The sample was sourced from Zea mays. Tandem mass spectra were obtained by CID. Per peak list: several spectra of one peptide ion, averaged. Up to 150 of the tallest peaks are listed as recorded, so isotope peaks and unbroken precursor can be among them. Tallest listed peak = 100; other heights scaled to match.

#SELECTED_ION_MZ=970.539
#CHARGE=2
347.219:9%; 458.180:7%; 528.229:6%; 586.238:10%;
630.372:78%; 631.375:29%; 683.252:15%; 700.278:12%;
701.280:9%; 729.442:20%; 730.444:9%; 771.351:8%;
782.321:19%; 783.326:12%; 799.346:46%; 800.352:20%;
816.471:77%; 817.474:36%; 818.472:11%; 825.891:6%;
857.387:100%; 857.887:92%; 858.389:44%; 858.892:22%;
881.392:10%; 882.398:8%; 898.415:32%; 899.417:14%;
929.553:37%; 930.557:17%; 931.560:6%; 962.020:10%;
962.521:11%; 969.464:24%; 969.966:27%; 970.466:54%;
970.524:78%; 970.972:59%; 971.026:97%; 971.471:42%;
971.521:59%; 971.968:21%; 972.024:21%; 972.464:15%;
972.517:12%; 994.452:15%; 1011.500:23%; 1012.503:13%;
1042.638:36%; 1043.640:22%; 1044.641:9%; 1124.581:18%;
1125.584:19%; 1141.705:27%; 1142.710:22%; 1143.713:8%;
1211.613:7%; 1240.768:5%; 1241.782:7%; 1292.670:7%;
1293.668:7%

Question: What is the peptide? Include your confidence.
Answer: GVDGEQNVVLISVPSVLSK (0.99)

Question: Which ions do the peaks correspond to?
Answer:
y3: 347.219
y6: 630.372
y7: 729.442
y8: 816.471
y9: 929.553
y10: 1042.638
y11: 1141.705
y12: 1240.768
b5: 458.180
b6: 586.238
b7: 700.278
b8: 799.346
b9: 898.415
b10: 1011.500
b11: 1124.581
b12: 1211.613
b7-NH3: 683.252
b8-NH3: 782.321
b9-NH3: 881.392
b13-H2O: 1292.670
b13-NH3: 1293.668
a8: 771.351
parent-NH3²⁺: 962.020
parent²⁺: 970.524
y6 13C: 631.375
b7 13C: 701.280
y7 13C: 730.444
b8-NH3 13C: 783.326
b8 13C: 800.352
y8 13C: 817.474
y8 13C2: 818.472
b9-NH3 13C: 882.398
b9 13C: 899.417
y9 13C: 930.557
y9 13C2: 931.560
parent-NH3²⁺ 13C: 962.521
parent²⁺ 13C: 971.026
parent²⁺ 13C2: 971.521
parent²⁺ 13C3: 972.024
b10 13C: 1012.503
y10 13C: 1043.640
y10 13C2: 1044.641
b11 13C: 1125.584
y11 13C: 1142.710
y11 13C2: 1143.713
y12 13C: 1241.782